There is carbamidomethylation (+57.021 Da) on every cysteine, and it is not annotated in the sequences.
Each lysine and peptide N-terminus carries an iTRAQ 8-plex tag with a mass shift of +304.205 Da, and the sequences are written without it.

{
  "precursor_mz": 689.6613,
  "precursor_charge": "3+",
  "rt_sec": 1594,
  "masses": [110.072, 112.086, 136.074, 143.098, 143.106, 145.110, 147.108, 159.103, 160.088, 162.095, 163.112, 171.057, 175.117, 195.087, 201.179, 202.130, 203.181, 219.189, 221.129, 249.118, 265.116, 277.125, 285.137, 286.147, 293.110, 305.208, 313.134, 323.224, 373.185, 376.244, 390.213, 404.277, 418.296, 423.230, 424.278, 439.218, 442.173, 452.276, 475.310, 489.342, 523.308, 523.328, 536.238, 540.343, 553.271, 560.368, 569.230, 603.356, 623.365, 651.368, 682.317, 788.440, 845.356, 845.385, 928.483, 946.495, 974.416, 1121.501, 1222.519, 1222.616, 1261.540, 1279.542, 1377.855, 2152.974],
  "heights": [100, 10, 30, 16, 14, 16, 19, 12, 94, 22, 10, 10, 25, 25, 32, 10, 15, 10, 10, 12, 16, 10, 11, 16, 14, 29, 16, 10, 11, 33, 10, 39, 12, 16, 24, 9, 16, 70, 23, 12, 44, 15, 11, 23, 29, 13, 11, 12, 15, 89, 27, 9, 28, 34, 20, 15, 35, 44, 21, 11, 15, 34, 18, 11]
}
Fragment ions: 175.117 = y1, 390.213 = y3, 553.271 = y4, 682.317 = y5, 845.385 = y6, 974.416 = y7, 1121.501 = y8, 1222.519 = y9, 1279.542 = y10, 452.276 = b1, 523.308 = b2, 651.368 = b3, 788.440 = b4, 423.230 = b5^2, 946.495 = b6, 1222.616 = b8, 286.147 = y2-17, 373.185 = y3-17, 536.238 = y4-17, 1261.540 = y10-18, 928.483 = b6-18, 424.278 = a1, 195.087 = int HG, 265.116 = int EY-28, 293.110 = int EY, 110.072 = immonium H, 112.086 = immonium R-17, 136.074 = immonium Y
Peptide call: FAQHGTFEYEYSQR
Match probability: 99%
Chemical formula: C87[13C]7H131N24[15N]O28
Theoretical neutral mass: 2065.9801 Da
Matched intensity: 55%
Organism: Mus musculus

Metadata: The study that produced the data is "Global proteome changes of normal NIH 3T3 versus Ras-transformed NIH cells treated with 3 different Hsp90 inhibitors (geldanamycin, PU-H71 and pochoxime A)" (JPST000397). Organism(s): Mus musculus. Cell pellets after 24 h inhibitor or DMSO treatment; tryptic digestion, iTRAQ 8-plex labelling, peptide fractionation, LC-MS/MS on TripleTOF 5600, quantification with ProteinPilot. Experimental condition: material: cultured fibroblast cells; time: 24 h treatment; medium: DMEM with 10% fetal bovine serum; mixed in run: normal NIH-3T3 and Ras-transformed NIH-3T3 cells treated with vehicle (DMSO), geldanamycin, PU-H71 or pochoxime A. Digestion: trypsin. The instrument was TripleTOF 5600.